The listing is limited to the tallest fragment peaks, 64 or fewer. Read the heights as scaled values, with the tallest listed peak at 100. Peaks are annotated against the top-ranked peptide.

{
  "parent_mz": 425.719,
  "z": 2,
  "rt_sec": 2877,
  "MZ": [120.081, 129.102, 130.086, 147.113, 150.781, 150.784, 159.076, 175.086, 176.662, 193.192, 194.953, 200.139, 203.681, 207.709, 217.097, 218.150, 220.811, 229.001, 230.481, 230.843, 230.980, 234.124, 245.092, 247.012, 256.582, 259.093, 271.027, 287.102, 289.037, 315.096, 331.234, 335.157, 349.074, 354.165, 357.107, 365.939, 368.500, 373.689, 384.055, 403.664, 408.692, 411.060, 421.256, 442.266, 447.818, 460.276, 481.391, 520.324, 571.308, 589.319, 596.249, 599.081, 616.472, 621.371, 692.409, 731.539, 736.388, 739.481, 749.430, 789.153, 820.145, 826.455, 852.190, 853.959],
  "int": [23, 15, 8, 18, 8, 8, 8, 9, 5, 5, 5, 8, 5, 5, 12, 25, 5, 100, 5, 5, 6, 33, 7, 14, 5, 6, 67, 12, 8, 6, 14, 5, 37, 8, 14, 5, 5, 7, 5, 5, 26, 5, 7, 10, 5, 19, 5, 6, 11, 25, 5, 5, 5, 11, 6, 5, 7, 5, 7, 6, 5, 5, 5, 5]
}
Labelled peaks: 234.12 a2 | 589.32 y5 | 218.15 y2 | 120.08 imm F | 460.28 y4 | 147.11 y1 | 129.10 y1-H2O | 331.23 y3 | 571.31 y5-H2O | 442.27 y4-H2O | 200.14 y2-H2O | 130.09 y1-NH3 | 736.39 y6 | 245.09 b2-NH3
Sequences that fit:
#1 NFEELAK (99%)
PTMs: none
Intensity explained: 29%
Neutral mass: 849.423 Da
Order taken from the database: none

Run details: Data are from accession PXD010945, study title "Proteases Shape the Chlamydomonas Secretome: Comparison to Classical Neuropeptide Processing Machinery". Origin (species): Chlamydomonas reinhardtii. Sample details: material: soluble secretome of mating gametes; extract: SDS-PAGE gel slice, tryptic digest. Enzyme: trypsin. Tandem mass spectra were obtained on Orbitrap Fusion.